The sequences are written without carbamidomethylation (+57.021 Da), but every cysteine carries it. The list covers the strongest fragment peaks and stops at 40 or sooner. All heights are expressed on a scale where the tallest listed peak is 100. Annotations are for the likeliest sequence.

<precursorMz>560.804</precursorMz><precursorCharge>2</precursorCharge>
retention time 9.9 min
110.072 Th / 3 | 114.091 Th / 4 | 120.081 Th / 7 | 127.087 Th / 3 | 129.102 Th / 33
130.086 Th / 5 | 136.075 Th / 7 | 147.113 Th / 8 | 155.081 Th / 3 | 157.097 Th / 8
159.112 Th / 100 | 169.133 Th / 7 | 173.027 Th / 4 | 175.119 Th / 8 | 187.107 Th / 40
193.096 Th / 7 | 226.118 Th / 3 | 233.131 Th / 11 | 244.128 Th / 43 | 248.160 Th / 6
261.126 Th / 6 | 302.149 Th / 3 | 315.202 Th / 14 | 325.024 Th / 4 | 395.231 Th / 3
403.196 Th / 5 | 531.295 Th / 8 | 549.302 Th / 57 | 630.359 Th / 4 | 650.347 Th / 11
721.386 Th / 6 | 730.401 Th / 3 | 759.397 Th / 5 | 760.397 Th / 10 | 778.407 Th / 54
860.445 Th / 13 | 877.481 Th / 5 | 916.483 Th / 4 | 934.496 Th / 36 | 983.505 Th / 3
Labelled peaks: y1 (147.11) | y2 (248.16) | y3 (395.23) | y5 (549.30) | y6 (650.35) | y7 (721.39) | y8 (778.41) | y9 (877.48) | y10 (934.50) | b2 (187.11) | b3 (244.13) | y1-H2O (129.10) | y1-NH3 (130.09) | y5-H2O (531.30) | y8-H2O (760.40) | y9-NH3 (860.45) | y10-H2O (916.48) | b3-H2O (226.12) | a2 (159.11) | internal PG-CO (127.09) | internal PG (155.08) | internal VG (157.10) | internal PGF (302.15) | internal TPGF (403.20) | Imm-F (120.08)
Putative peptide: SVGVGATPGFTK (confidence 99%)
Mods: none
Chemical formula: C50H81N13O16
Share of listed intensity explained: 84%
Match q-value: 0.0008
Species: Dictyostelium discoideum
Observed mass: 1119.593 Da
Order taken from the database: S1-V2, P8-G9

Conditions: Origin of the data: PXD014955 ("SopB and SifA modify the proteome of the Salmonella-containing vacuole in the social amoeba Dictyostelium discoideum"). Organisms in this study: Dictyostelium discoideum and Salmonella enterica subsp. enterica serovar Typhimurium str. 14028S. Experimental condition: fraction: gel slice 5. Digested with trypsin. Acquisition details: instrument Q Exactive, fragmentation HCD.